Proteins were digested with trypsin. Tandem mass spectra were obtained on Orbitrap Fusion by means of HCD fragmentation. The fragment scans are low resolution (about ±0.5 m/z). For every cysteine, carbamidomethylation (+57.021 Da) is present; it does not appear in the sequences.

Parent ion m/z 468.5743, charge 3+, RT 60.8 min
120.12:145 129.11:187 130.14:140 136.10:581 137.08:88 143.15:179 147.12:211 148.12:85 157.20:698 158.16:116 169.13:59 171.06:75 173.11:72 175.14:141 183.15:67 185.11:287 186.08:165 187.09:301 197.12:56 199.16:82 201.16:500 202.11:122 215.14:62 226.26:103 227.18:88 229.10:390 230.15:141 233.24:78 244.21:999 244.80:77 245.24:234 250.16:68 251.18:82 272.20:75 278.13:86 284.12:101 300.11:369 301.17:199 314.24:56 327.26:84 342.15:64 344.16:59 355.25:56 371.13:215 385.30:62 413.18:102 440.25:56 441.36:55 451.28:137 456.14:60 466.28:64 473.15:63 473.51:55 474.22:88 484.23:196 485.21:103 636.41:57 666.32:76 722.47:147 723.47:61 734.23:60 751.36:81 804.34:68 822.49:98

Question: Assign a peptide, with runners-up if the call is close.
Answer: AIVEAVANYNDPK
Chance of being right: 99%
Competing matches: none

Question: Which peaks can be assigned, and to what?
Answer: y1-18 = 129.11, imm. Y = 136.10, y1 = 147.12, a2 = 157.20, b2 = 185.11, y2 = 244.21, b3 = 284.12, y3-17 = 342.15, b4 = 413.18, y4 = 473.15, b5 = 484.23

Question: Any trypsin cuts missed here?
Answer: None were missed.

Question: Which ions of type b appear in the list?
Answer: b2, b3, b4 and b5.